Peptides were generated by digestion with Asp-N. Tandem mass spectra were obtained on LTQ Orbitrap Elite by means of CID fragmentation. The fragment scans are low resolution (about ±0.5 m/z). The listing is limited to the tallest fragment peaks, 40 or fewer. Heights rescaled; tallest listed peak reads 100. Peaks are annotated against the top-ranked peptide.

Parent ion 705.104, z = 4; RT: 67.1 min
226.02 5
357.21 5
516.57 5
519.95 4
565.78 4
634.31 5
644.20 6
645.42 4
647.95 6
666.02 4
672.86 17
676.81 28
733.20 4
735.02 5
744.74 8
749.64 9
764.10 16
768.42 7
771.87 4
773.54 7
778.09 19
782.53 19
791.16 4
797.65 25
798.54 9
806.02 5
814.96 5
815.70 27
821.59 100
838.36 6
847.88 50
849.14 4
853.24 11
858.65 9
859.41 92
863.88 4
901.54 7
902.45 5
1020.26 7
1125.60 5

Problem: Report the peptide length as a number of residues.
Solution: A total of 25 residues.

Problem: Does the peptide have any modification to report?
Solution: Yes. The peptide carries the following: carbamidomethylation on C9.

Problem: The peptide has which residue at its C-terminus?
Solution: L/I = leucine or isoleucine.

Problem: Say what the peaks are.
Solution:
357.21	b(3)
519.95	y(8) 2+
749.64	y(13) 2+
764.10	y(20) 3+
773.54	y(6)
797.65	y(21) 3+
847.88	y(15) 2+
853.24	y(23)-H2O 3+ or y(23)-NH3 3+
901.54	y(7)
902.45	y(7) isotope
1020.26	y(18) 2+
1125.60	y(9)

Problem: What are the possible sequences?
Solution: DKIATSYGC[Carbamidomethyl]KPVAGMLSHQQEREVI
Assignment confidence: 0.99